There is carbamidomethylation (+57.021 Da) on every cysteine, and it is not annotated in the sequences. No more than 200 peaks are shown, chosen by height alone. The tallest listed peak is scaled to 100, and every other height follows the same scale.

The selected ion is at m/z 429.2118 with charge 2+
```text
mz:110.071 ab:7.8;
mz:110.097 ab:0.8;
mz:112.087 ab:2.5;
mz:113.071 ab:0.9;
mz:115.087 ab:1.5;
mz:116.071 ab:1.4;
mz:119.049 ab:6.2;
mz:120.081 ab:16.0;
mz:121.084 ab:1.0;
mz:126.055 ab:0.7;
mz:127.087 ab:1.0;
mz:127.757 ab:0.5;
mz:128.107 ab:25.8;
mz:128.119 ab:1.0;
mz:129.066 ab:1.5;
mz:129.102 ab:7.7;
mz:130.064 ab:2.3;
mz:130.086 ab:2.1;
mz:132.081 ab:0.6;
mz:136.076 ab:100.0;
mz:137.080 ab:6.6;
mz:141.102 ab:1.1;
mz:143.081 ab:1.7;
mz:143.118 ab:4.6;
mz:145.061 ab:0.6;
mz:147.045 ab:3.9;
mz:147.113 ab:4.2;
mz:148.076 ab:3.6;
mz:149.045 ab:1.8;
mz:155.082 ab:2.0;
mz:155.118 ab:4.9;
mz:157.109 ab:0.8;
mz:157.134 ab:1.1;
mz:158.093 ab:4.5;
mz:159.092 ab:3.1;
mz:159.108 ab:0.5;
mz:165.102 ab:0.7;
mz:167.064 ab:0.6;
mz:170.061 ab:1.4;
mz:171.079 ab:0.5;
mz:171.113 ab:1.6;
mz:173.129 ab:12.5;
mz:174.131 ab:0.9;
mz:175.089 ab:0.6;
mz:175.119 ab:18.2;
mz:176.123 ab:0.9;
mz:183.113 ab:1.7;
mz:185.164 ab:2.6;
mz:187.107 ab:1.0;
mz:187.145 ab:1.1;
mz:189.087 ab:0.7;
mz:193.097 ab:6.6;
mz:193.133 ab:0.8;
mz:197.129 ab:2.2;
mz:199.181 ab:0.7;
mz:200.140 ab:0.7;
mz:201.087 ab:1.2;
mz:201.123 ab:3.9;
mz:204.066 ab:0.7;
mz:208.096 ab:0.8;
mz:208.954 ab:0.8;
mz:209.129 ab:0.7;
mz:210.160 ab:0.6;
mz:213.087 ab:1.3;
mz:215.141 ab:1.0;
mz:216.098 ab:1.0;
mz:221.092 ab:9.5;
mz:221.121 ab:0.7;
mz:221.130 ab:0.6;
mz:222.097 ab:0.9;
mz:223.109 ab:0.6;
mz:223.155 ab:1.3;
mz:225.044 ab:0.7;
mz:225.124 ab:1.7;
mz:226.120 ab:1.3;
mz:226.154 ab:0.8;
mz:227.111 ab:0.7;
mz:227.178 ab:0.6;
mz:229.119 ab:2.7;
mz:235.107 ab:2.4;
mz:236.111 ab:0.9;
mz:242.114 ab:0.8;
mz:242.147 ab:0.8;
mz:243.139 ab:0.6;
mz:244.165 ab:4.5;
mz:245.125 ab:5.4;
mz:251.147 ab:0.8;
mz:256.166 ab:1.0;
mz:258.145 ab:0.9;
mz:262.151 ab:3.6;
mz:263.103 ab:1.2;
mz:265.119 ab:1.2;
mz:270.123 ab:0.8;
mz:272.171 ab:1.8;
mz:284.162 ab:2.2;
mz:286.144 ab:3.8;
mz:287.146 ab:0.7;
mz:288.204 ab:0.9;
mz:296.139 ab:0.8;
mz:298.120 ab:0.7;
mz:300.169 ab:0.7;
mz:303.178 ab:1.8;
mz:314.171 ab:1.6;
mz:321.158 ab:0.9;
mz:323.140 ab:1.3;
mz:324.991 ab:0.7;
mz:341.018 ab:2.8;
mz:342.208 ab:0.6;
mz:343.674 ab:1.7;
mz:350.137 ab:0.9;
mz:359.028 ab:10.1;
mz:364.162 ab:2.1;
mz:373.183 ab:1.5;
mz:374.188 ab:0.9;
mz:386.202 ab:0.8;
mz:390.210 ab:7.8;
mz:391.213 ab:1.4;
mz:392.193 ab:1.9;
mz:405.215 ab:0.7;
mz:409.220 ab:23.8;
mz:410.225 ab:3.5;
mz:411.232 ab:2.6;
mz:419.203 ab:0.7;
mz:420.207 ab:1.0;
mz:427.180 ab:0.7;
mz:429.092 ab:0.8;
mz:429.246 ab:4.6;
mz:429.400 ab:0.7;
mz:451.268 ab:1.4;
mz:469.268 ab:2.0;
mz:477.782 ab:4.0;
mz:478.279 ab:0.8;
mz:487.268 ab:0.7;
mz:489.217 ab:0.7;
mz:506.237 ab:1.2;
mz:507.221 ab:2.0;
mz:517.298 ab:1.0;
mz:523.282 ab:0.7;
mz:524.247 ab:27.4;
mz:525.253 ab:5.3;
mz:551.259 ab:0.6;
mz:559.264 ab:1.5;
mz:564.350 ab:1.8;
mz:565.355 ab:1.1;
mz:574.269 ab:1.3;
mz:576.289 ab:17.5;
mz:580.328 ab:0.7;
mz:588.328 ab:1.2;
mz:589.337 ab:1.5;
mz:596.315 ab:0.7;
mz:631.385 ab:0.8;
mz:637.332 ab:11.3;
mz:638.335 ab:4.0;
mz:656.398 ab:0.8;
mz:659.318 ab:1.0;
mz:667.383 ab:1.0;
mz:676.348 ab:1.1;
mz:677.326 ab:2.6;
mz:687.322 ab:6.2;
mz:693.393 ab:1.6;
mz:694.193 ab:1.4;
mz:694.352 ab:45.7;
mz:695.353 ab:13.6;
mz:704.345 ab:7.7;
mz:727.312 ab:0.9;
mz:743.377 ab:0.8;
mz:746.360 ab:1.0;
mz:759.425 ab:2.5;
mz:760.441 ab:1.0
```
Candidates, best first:
#1 YGIDFSR	0.99
Modifications: none
Calculated mass: 856.4079 Da
Mass error: +1.3 ppm
Cleavages seen: 6 of 6
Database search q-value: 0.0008
Organism: Homo sapiens
Neutral mass: 856.409 Da
Ion assignments: 112.087: imm R-17; 120.081: imm F; 121.084: imm F iso1; 136.076: imm Y; 137.080: imm Y iso1; 143.118: int GI-28; 157.109: y1-18; 158.093: y1-17; 171.113: int GI; 175.119: y1; 176.123: y1 iso1; 193.097: a2; 201.123: int ID-28; 221.092: b2; 222.097: b2 iso1; 229.119: int ID; 235.107: int FS; 236.111: int FS iso1; 245.125: y2-17; 262.151: y2; 263.103: int DF; 350.137: int DFS; 392.193: y3-17; 409.220: y3; 410.225: y3 iso1; 420.207: p-18(2+); 506.237: y4-18; 507.221: y4-17; 524.247: y4; 525.253: y4 iso1; 637.332: y5; 638.335: y5 iso1; 676.348: y6-18; 677.326: y6-17; 694.352: y6; 695.353: y6 iso1

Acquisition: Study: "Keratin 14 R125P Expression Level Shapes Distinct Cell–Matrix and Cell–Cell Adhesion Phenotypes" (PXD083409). The sample comes from Homo sapiens. Recorded for this sample: material: integrin adhesion complexes from keratinocytes; time: 72 h culture; extract: DTBP-crosslinked integrin adhesion complex isolation, in-gel trypsin digestion. The digest was prepared with trypsin. MS/MS acquired on Q Exactive HF.